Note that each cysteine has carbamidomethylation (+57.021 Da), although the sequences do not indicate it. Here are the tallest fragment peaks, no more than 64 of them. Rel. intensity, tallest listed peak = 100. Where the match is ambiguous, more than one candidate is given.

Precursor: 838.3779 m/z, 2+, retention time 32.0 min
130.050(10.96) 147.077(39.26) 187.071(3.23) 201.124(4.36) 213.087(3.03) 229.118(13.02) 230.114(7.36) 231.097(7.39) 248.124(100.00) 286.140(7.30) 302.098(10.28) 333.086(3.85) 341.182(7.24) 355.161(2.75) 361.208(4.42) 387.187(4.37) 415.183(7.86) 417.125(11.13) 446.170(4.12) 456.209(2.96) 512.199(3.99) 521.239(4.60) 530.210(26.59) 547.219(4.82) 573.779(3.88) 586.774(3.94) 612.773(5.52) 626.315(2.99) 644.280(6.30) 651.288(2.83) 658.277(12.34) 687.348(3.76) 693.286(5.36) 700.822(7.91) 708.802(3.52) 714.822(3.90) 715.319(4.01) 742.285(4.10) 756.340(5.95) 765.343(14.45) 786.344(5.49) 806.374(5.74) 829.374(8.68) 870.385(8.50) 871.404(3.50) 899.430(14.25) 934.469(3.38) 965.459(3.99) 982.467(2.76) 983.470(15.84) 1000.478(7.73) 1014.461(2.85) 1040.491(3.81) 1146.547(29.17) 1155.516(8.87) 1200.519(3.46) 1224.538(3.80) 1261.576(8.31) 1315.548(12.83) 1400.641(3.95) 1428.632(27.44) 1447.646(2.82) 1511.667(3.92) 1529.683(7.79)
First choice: IDGEDPDKIGDCITQ
Match confidence: 0.99
Formula: C68H110N18O29S; Precursor mass error: +0.3 ppm; Residues the ladder does not order: I1-D2, P6-D7
Marked peaks: 130.050 y1-NH3; 147.077 y1; 187.071 internal GE; 201.124 a2; 213.087 internal DP; 229.118 b2; 230.114 y2-H2O; 231.097 y2-NH3; 248.124 y2; 286.140 b3; 302.098 internal DGE; 333.086 internal GDC; 341.182 internal PDK; 361.208 y3; 387.187 a4; 415.183 b4; 417.125 internal DGED; 446.170 internal IGDC; 456.209 internal DPDK; 512.199 b5-H2O; 521.239 y4; 530.210 b5; 573.779 y10++; 626.315 internal PDKIGD; 658.277 b12++; 693.286 y6; 714.822 b13++; 715.319 y13-H2O++; 742.285 b7; 756.340 b14-H2O++; 765.343 b14++; 806.374 y7; 829.374 precursor-H2O++; 870.385 b8; 934.469 y8; 965.459 b9-H2O; 983.470 b9; 1040.491 b10; 1146.547 y10; 1155.516 b11; 1261.576 y11; 1315.548 b12; 1400.641 a13; 1428.632 b13; 1447.646 y13; 1511.667 b14-H2O; 1529.683 b14

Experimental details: Conditions of this sample: run type: standard. The experiment used HCD for fragmentation. Sample: chemically synthesised peptides.